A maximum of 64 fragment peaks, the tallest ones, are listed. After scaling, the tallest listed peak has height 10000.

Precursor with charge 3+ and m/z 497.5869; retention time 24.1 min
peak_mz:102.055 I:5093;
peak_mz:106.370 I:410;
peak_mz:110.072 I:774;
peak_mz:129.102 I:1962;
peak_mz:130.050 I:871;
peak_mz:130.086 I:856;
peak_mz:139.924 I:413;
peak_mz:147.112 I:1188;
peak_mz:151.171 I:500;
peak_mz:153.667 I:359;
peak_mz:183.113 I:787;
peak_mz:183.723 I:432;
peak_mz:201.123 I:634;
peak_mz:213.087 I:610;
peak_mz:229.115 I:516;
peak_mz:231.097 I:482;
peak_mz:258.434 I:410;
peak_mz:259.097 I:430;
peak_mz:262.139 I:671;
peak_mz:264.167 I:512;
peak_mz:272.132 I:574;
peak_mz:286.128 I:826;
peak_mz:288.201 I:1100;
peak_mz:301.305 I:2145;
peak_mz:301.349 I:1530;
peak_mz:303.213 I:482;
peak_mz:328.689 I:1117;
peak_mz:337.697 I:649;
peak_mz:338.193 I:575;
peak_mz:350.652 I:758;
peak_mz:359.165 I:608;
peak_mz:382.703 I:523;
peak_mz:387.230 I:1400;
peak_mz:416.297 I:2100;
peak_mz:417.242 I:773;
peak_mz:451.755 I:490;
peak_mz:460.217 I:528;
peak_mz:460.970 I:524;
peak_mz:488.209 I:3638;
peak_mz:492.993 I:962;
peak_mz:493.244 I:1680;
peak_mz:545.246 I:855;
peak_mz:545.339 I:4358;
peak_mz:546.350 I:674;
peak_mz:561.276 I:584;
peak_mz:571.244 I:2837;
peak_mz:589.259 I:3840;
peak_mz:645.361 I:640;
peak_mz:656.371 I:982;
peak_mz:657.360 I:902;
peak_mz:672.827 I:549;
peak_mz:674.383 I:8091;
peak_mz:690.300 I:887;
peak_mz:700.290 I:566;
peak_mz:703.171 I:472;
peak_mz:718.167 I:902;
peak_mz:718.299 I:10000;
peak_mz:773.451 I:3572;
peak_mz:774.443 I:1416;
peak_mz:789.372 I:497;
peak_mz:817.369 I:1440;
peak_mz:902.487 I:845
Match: RDSETEVEELRK
Est. probability: 99%
Also possible: none close
Modified residues: none | Molecular formula: C60H103N19O25 | Theoretical neutral mass: 1489.7372 Da | Precursor error: +1.1 ppm | Bond coverage: 10 of 11 | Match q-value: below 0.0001 | Measured neutral mass: 1489.739 Da | Order not fixed by the main ion series: R1-D2
Assignments: y(1)+ (147.112), y(2)+ (303.213), y(3)+ (416.297), y(4)+ (545.339), y(5)+ (674.383), y(5)++ (337.697), y(6)+ (773.451), y(6)++ (387.230), y(7)+ (902.487), y(7)++ (451.755), b(2)+ (272.132), b(3)+ (359.165), b(4)+ (488.209), b(5)+ (589.259), b(6)+ (718.299), b(7)+ (817.369), b(11)++ (672.827), y(1)-H2O+ (129.102), y(1)-NH3+ (130.086), y(4)-H2O++ (264.167), y(5)-H2O+ (656.371), y(5)-NH3+ (657.360), y(5)-H2O++ (328.689), b(5)-H2O+ (571.244), b(5)-H2O++ (286.128), b(6)-H2O+ (700.290), b(6)-H2O++ (350.652), a(4)+ (460.217), a(6)+ (690.300), a(7)+ (789.372), internal ET-H2O (213.087), internal ET (231.097), imm E (102.055)

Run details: Origin (species): Mus musculus. Experimental condition: strain: C57BL/10J; extract: SDS lysate, MED FASP LysC and trypsin digest. Protease used: trypsin. Measured on Q Exactive HF (HCD).